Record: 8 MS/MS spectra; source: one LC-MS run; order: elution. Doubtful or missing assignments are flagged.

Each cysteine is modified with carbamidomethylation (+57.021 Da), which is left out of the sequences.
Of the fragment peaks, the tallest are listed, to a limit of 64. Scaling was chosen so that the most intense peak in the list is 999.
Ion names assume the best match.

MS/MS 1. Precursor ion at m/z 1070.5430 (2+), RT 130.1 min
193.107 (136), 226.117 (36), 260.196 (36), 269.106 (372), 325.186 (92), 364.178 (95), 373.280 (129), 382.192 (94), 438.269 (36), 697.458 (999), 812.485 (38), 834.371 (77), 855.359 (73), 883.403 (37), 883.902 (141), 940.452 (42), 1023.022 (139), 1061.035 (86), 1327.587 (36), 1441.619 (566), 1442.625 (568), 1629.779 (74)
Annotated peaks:
- int(PQ), 226.12
- y2, 260.20
- b2, 269.11
- int(PQV), 325.19
- b3-H2O, 364.18
- y3, 373.28
- b3, 382.19
- int(PQVI), 438.27
- y6, 697.46
- y7, 812.49
- b7, 855.36
- b16²⁺, 883.40
- b16²⁺+i, 883.90
- precursor-NH3²⁺, 1061.04
- b13, 1441.62
- b13+i, 1442.63
Best candidate: HMLKDDDTGEAIDPQVILK at M+2, 90%
Calculated monoisotopic mass: 2137.0725 Da | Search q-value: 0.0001 | Order not shown by the fragments: H1-M2, K4-D7, T8-I12, P14-V16, L18-K19

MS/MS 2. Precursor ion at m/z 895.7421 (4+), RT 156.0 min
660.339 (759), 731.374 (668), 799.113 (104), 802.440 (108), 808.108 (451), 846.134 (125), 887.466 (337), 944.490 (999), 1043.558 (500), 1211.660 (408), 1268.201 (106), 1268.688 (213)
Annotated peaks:
- y8, 660.34
- y9, 731.37
- b25³⁺, 808.11
- y11, 887.47
- y12, 944.49
- y13, 1043.56
- b25²⁺, 1211.66
- b26²⁺, 1268.20
Best candidate: MGTIESLRPVKIEGTKTPIGGGAGAIVGGVAGSAVGGGR at M+2, 60%

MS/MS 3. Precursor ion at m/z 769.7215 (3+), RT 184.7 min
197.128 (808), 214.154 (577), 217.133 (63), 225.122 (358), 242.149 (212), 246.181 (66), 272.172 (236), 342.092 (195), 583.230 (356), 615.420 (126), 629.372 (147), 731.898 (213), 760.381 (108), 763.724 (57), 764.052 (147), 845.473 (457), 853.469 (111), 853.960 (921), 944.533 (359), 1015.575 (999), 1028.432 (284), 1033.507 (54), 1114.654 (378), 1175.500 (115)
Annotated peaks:
- a2, 214.15
- b2-NH3, 225.12
- b2, 242.15
- y2, 246.18
- b5-H2O, 583.23
- y6, 615.42
- y14²⁺, 731.90
- precursor-H2O³⁺, 763.72
- precursor-NH3³⁺, 764.05
- y8, 845.47
- y16²⁺, 853.96
- y9, 944.53
- y10, 1015.58
- b9-H2O, 1028.43
- y19²⁺, 1033.51
- y11, 1114.65
- b10-H2O, 1175.50
Best candidate: QLEDDPFSNFVAVN(deam)DKGAIVK, 85%
Calculated monoisotopic mass: 2306.1430 Da | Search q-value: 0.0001 | Order not shown by the fragments: Q1-L2, E3-D5, P6-F7, S8-F10, N14-D15, K16-I19, V20-K21

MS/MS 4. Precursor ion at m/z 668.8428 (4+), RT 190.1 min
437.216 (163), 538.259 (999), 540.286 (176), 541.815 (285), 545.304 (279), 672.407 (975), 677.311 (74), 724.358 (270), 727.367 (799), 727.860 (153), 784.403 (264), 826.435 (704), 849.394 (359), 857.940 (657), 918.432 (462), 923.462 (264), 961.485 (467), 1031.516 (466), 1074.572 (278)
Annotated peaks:
- y4, 545.30
- b7, 727.37
- y12²⁺, 727.86
- y13²⁺, 784.40
- b8, 826.44
- y14²⁺, 857.94
- y15²⁺, 923.46
- y8, 961.49
- y9, 1074.57
Best candidate: KAINDGQVMFIDQHLSETVEQLR at M+1, 90%
Calculated monoisotopic mass: 2670.3435 Da | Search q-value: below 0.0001 | Order not shown by the fragments: K1-Q7, D12-H14, S16-V19, E20-R23

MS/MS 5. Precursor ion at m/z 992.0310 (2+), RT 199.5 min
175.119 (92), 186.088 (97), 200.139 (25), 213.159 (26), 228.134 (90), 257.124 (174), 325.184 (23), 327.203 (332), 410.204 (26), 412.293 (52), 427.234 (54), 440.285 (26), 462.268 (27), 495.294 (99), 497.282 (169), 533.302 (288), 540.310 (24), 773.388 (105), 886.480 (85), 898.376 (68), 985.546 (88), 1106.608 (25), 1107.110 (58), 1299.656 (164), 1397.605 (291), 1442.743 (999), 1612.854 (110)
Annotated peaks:
- y1, 175.12
- b2, 186.09
- int(VI), 213.16
- b3, 257.12
- b5-NH3, 410.20
- b5, 427.23
- y4, 497.28
- b6, 540.31
- y6, 773.39
- y7, 886.48
- y8, 985.55
- y12, 1442.74
- y14, 1612.85
Best candidate: GQALGLPTCVVIFEPQPR at M+1, 99%
Calculated monoisotopic mass: 1981.0455 Da | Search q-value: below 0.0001 | Order not shown by the fragments: G1-Q2, P7-V10, F13-E14, P15-P17

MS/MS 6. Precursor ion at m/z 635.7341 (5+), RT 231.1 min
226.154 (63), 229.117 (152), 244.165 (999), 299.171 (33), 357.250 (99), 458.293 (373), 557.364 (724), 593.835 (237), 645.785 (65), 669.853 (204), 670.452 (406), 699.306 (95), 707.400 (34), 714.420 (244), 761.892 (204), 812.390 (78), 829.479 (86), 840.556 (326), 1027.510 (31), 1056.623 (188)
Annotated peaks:
- y2-H2O, 226.15
- y2, 244.17
- y3, 357.25
- y4, 458.29
- y5, 557.36
- b13²⁺, 645.79
- y6, 670.45
- y8, 840.56
- y10, 1056.62
Best candidate: AKFMGPEGVGNDSISQIAQNASEGLLVTLPK at M+3, 85%
Calculated monoisotopic mass: 3170.6282 Da | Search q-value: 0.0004 | Order not shown by the fragments: A1-S13, I14-A21, S22-E23, G24-L25, P30-K31

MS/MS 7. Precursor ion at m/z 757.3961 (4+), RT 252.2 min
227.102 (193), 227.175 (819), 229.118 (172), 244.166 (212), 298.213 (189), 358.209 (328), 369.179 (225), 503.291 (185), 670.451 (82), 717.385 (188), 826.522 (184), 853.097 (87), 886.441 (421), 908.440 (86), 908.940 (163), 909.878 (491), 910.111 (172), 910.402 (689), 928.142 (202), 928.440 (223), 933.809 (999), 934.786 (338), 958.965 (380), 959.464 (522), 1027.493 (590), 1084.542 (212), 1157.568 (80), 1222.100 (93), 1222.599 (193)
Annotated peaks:
- b2, 227.18
- b3, 298.21
- y6²⁺, 369.18
- y23³⁺, 886.44
- y16²⁺, 908.44
- y16²⁺+i, 908.94
- y24³⁺, 910.11
- y17²⁺, 958.97
- y17²⁺+i, 959.46
- y18²⁺, 1027.49
- y20²⁺, 1157.57
- y21²⁺, 1222.10
- y21²⁺+i, 1222.60
Best candidate: LLAATIEFLHTATLLHDDVVDMSGMRR at M+1, 90%
Calculated monoisotopic mass: 3024.5525 Da | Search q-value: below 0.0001 | Order not shown by the fragments: T5-I6, F8-L9, A12-D21, M22-R27

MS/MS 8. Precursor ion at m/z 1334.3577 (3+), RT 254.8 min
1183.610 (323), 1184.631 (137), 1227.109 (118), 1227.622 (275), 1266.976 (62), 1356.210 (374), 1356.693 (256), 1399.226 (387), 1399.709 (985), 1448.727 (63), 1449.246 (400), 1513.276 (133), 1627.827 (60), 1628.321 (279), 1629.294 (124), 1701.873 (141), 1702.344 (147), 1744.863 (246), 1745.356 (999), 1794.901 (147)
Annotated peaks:
- y22²⁺, 1183.61
- b11-NH3, 1184.63
- y23²⁺, 1227.11
- y27²⁺, 1399.23
- y28²⁺, 1448.73
- y31²⁺, 1627.83
- y31²⁺+i, 1628.32
- y33²⁺, 1744.86
- y33²⁺+i, 1745.36
Best candidate: LSPLVSFTEQVSGSLSPAFSDEGAPRLDVPLIQQGEAR at M+3, 30%; alternatively LSPLVSFTEQ(deam)VSGSLSPAFSDEGAPRLDVPLIQQGEAR at M+2, 15%; alternatively LSPLVSFTEQVSGSLSPAFSDEGAPRLDVPLIQQ(deam)GEAR at M+2, 5%; alternatively LSPLVSFTEQVSGSLSPAFSDEGAPRLDVPLIQ(deam)QGEAR at M+2, 5%

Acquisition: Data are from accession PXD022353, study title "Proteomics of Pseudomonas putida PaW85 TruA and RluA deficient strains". The sample derives from Pseudomonas putida KT2440. Enzyme used for proteolysis: trypsin. These spectra were measured on LTQ Orbitrap XL.